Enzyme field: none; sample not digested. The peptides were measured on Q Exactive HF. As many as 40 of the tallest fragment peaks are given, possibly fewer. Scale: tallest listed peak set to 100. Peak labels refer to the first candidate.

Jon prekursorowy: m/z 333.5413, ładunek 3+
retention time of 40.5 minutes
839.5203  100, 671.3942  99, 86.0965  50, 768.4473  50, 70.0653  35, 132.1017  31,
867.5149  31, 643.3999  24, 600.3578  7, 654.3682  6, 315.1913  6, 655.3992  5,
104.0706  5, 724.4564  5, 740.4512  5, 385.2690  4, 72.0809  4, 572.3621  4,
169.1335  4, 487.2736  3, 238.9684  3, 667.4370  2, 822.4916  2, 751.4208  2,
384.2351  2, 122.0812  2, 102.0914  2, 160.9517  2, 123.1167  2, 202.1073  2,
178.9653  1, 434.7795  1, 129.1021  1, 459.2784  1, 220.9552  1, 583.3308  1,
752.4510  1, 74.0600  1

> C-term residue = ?
L/I (leucine or isoleucine).

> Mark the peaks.
132.1017 → y1 +L
487.2736 → b4
600.3578 → b5 +L
671.3942 → b6 +A
768.4473 → b7 +P
867.5149 → b8 +V
583.3308 → b5-NH3
654.3682 → b6-NH3
751.4208 → b7-NH3
459.2784 → a4
572.3621 → a5
643.3999 → a6
740.4512 → a7
839.5203 → a8
70.0653 → imm. P
72.0809 → imm. V
86.0965 → imm. L/I

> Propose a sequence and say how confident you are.
RSRSLAPVL (prob. 0.99)

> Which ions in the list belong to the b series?
b4, b5, b6, b7 and b8.

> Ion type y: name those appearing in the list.
y1.

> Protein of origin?
Complement receptor type 2 (CR2, P20023, Homo sapiens), residues 969 to 977.

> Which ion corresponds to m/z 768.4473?
The peak at m/z 768.4473 is b7: the first 7 residues (RSRSLAP), charge 1+.